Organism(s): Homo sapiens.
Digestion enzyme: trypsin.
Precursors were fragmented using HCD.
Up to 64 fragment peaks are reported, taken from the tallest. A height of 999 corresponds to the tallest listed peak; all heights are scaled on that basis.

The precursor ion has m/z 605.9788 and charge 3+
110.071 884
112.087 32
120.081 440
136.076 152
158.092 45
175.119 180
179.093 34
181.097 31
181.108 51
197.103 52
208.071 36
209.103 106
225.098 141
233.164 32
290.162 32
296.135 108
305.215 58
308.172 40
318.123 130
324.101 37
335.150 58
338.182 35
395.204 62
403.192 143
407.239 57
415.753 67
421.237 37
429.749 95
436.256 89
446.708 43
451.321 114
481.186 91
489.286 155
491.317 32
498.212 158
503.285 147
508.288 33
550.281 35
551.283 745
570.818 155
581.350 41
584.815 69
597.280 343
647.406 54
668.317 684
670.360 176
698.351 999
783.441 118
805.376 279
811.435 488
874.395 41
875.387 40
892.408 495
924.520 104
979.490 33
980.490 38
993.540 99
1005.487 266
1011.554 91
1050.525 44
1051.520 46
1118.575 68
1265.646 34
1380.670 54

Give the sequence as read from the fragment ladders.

Neutral precursor mass: 1814.915 Da, from m/z 605.9788 at charge 3+.

Start at 19.018 (water plus a proton) and follow the y series from the C-terminus:
y1 175.119: +156.101 = R
y2 335.150: +160.031 = C(+57.02)
y3 498.212: +163.062 = Y
y4 597.280: +99.068 = V
y5 668.317: +71.037 = A
y6 805.376: +137.059 = H
y7 892.408: +87.032 = S
y8 1005.487: +113.079 = L/I
y9 1118.575: +113.088 = L/I
y10 1265.646: +147.071 = F
y11 1380.670: +115.024 = D
Beyond the last y ion, up to the whole peptide (MH+): 435.25 = M with the terminal +304.21

b fragments, read from the N-terminus, starting with one proton (1.007):
b1 436.256: +435.249 = M with the terminal +304.21
b2 551.283: +115.027 = D
b3 698.351: +147.068 = F
b4 811.435: +113.084 = L/I
b5 924.520: +113.085 = L/I
b6 1011.554: +87.034 = S

Matched to [TMTpro]-MDFILSHAVYC[Carbamidomethyl]R, 1814.913 Da calc. The masses do not tell L from I, so that choice is not read from the ladders.

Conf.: 99%
Assigned peaks: y1 = 175.119 | y2 = 335.150 | y3 = 498.212 | y4 = 597.280 | y5 = 668.317 | y6 = 805.376 | y6++ = 403.192 | y7 = 892.408 | y7++ = 446.708 | y8 = 1005.487 | y9 = 1118.575 | y10 = 1265.646 | y11 = 1380.670 | b1 = 436.256 | b2 = 551.283 | b3 = 698.351 | b4 = 811.435 | b5 = 924.520 | b6 = 1011.554 | y1-NH3 = 158.092 | y2-NH3 = 318.123 | y3-NH3 = 481.186 | y7-H2O = 874.395 | y7-NH3 = 875.387 | b6-H2O = 993.540 | a3 = 670.360 | a4 = 783.441 | int HA-CO = 181.108 | int SH-CO = 197.103 | int HA = 209.103 | int SH = 225.098 | int SHA = 296.135 | int HAV = 308.172 | int YC[Carbamidomethyl] = 324.101 | int LSH = 338.182 | int SHAV = 395.204 | Imm-H = 110.071 | Imm-R-NH3 = 112.087 | Imm-F = 120.081 | Imm-Y = 136.076 | whole tag = 305.215